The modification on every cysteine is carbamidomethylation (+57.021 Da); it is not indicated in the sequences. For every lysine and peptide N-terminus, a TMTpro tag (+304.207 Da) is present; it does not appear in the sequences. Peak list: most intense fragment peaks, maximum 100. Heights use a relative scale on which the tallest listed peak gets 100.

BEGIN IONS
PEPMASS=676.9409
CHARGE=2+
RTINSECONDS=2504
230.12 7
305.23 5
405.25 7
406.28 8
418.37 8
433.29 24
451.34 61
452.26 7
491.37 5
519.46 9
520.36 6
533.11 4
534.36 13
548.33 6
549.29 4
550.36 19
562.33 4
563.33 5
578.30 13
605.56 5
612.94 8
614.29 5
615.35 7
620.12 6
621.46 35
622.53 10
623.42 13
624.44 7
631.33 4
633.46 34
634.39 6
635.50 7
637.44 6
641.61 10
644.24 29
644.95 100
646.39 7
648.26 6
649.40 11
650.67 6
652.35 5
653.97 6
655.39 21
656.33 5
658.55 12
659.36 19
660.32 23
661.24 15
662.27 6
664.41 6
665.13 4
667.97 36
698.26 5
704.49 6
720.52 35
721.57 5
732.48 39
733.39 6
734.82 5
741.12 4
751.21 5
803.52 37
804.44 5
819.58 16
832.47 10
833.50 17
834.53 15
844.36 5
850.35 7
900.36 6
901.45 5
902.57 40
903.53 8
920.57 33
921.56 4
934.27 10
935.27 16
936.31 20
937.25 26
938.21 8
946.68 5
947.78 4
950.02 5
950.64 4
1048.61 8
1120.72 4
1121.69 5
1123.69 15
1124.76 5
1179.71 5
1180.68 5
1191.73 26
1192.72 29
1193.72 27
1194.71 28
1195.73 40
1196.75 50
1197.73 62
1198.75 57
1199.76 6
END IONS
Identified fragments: 405.25 a1, 433.29 b1, 451.34 y1, 452.26 y1 13C, 534.36 b2, 550.36 y2, 615.35 b3-H2O, 621.46 y3, 622.53 y3 13C, 633.46 b3, 634.39 b3 13C, 667.97 p-H2O(2+), 704.49 a4, 720.52 y4, 721.57 y4 13C, 732.48 b4, 733.39 b4 13C, 803.52 b5, 804.44 b5 13C, 819.58 y5, 902.57 b6, 903.53 b6 13C, 920.57 y6, 921.56 y6 13C
What it could be:
* QTVVAVK	very strong, 99%
PTMs: only the fixed ones | Elemental formula: C49[13C]14H111N11[15N]4O16 | Calculated mass: 1351.8684 Da | Precursor mass error: -0.9 ppm | Intensity explained: 33% | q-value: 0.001 | Measured neutral mass: 1351.867 Da | Order not shown by the fragments: none

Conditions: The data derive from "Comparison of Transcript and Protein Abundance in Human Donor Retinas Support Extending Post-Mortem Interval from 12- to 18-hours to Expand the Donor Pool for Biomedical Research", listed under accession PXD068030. Sample origin: Homo sapiens. Protein digestion was performed with trypsin. Tandem mass spectra were obtained on Orbitrap Eclipse by means of CID fragmentation. Expect fragment mass errors of up to 0.5 m/z.